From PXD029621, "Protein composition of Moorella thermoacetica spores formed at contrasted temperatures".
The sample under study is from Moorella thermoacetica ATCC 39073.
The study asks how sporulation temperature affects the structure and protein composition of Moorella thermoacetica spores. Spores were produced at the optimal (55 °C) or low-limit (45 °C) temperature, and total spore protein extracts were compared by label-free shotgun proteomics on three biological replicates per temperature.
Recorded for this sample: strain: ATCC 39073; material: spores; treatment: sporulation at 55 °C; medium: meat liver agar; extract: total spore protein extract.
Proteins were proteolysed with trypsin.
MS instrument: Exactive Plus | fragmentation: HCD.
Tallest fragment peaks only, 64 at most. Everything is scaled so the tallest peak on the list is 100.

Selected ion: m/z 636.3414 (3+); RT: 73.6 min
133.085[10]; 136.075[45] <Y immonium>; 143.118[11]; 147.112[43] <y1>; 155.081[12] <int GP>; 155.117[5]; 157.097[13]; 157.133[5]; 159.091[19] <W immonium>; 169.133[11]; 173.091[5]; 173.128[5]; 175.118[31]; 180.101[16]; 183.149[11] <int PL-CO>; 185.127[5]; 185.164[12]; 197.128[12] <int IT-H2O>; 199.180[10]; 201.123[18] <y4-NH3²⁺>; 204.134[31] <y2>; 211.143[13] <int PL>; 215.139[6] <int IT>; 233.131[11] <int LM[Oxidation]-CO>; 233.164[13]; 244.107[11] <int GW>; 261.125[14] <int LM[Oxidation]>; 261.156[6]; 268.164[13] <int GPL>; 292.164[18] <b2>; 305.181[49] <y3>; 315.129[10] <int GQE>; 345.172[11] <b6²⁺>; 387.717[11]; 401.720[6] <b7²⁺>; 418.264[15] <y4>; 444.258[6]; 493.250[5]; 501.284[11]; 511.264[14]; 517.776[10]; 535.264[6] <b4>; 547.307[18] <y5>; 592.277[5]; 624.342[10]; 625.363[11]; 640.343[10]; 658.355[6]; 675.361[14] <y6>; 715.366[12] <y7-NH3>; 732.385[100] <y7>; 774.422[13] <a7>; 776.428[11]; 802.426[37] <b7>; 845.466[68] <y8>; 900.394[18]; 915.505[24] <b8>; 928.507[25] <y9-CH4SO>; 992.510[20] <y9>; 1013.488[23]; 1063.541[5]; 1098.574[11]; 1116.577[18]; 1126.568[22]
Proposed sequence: YKGWGPLLM[Oxidation]LGQEITGK (0.99)
Modifications: oxidation on M9 | Bonds covered: 13 of 16 | Measured neutral mass: 1906.002 Da